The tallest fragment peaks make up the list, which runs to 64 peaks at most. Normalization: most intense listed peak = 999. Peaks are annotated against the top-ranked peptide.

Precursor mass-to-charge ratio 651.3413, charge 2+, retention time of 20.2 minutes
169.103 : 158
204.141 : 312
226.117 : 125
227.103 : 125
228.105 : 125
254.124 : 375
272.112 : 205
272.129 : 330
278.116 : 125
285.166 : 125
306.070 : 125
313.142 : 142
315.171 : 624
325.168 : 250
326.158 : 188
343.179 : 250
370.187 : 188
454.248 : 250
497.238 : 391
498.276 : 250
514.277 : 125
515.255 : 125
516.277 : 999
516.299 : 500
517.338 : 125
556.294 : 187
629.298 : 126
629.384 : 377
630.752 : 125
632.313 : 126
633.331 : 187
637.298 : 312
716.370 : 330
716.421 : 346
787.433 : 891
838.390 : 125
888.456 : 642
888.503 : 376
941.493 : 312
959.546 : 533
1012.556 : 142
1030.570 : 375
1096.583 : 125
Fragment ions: y_2 at 204.141; y_5 at 516.277; y_6 at 629.384; y_7 at 716.370; y_8 at 787.433; y_9 at 888.456; y_10 at 959.546; y_11 at 1030.570; b_3 at 272.129; b_4 at 343.179; b_6 at 515.255; y_3-NH3 at 315.171; y_5-H2O at 498.276; y_10-H2O at 941.493; y_11-H2O at 1012.556; b_3-H2O at 254.124; b_4-H2O at 325.168; b_6-H2O at 497.238; int(AAAA) at 285.166
Shortlist:
- EAAAATASLPSQGK (prob. 99%)
Modifications: none
Calculated mass: 1300.6623 Da
Matched intensity: 63%
Bonds covered: 8 of 13
Observed mass: 1300.668 Da
Residues the ladder does not order: E1-A3, P10-Q12, G13-K14

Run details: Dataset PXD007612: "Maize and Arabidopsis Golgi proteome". The study covers Arabidopsis thaliana and Zea mays. enzyme=trypsin. Instrument = TripleTOF 5600.